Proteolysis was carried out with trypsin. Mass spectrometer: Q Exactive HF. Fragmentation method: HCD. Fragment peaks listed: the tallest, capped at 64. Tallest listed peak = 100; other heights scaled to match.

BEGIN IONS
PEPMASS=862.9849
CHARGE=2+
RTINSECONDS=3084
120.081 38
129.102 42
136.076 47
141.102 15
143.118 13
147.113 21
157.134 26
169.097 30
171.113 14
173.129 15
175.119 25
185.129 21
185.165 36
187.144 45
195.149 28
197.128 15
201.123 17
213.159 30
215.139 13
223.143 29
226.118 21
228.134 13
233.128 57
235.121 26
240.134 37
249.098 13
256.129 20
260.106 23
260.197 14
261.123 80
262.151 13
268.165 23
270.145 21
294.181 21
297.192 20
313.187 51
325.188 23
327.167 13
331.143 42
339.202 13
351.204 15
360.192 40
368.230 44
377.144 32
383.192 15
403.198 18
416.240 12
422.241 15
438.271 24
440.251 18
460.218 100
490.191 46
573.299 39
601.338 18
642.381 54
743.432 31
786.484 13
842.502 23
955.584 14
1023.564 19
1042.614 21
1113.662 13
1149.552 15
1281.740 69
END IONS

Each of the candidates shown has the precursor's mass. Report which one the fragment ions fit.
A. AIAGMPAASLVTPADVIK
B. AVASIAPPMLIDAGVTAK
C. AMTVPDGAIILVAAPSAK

Best fit: A

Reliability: secure, 99%
Ions assigned: 1281.740 y13; 642.381 y6; 313.187 b4; 129.102 y1-H2O; 240.134 internal PAA; 743.432 y7; 157.134 a2; 842.502 y8; 260.106 internal AGM; 1042.614 y10; 270.145 internal TPA; 185.129 b2; 147.113 y1; 440.251 internal PAASL; 383.192 internal PADV; 260.197 y2; 955.584 y9; 1113.662 y11; 327.167 internal PAAS